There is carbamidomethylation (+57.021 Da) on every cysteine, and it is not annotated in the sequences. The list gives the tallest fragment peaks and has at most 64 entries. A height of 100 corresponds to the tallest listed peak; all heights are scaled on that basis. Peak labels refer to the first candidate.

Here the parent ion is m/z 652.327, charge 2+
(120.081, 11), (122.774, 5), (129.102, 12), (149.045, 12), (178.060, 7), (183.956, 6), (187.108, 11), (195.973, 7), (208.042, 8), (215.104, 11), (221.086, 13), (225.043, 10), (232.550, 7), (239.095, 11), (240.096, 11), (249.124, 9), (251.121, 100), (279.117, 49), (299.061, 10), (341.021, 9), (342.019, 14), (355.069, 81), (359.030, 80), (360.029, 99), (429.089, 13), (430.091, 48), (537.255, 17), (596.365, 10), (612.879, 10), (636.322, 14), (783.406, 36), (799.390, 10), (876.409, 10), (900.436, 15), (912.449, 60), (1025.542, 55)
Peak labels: 783.406 -> y7, 912.449 -> y8 +E, 1025.542 -> y9 +I, 279.117 -> b2 +MF, 129.102 -> y1-H2O, 187.108 -> y2-NH3, 251.121 -> a2, 120.081 -> imm F
Peptide: MFIENSQHIGK
Est. probability: 0.90
Other possibilities: none
PTMs: none
Backbone bonds with an ion: 3 of 10
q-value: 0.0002
Order not shown by the fragments: M1-F2, N5-K11

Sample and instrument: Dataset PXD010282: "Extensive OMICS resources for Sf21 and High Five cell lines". Organisms in this study: Spodoptera frugiperda and Trichoplusia ni. Sample conditions: strain: High Five; material: cells; extract: tryptic peptides, high pH reversed-phase prefractionated; method: MaxQuant Andromeda peak list, HCD FTMS. Protease used: trypsin. The software merged each recognised isotope cluster into one peak at charge 1.